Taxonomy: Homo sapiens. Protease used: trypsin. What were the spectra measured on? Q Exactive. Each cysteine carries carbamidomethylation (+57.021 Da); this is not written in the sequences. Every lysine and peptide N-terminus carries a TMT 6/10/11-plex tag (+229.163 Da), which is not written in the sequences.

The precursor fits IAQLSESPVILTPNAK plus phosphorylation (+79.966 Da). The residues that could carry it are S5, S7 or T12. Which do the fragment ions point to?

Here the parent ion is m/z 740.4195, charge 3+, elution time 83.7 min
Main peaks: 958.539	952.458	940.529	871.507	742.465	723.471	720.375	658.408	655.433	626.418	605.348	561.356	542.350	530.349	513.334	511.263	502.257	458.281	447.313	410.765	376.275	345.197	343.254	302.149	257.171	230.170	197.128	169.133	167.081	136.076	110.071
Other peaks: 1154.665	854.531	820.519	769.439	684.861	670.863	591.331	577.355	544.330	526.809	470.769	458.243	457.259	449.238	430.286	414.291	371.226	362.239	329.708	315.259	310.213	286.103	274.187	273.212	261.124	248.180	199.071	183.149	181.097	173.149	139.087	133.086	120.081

ion(s): b7 at 958.539 and b9 at 1154.665 | fits: T12 | does not fit: S7. ion(s): b5 at 742.465, b6 at 871.507 and b7 at 958.539 | fits: T12 | does not fit: S5. Modified at T12: IAQLSESPVILT[Phospho]PNAK.

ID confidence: 0.99
Explained peaks: [(230.170, "intact tag"), (310.213, "PVI internal"), (315.259, "a1"), (329.708, "y4(2+)"), (343.254, "b1"), (371.226, "y5-H3PO4(2+)"), (376.275, "y1"), (414.291, "b2"), (430.286, "y2-NH3"), (447.313, "y2"), (542.350, "b3"), (544.330, "y3-NH3"), (561.356, "y3"), (655.433, "b4"), (658.408, "y4"), (742.465, "b5"), (854.531, "y6-H3PO4"), (871.507, "b6"), (940.529, "b7-H2O"), (958.539, "b7"), (1154.665, "b9")]